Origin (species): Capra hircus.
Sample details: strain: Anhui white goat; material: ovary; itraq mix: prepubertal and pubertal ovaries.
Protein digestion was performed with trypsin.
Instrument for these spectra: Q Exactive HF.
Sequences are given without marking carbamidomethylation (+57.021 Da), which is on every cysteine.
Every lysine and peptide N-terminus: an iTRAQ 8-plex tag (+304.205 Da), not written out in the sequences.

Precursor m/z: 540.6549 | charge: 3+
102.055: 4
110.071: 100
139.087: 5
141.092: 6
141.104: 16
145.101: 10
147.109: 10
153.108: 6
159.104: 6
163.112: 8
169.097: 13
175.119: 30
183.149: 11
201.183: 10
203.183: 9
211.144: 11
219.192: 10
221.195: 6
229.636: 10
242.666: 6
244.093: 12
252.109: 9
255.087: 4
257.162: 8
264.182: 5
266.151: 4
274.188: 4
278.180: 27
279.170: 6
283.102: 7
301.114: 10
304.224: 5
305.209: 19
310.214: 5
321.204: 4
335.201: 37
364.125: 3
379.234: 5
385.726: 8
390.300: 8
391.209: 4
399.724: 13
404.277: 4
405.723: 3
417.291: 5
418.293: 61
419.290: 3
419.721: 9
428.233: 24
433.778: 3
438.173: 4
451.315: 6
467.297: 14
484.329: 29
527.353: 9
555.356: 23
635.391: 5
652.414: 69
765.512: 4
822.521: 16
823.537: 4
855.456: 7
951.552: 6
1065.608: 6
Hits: unidentified
Measured neutral mass: 1618.943 Da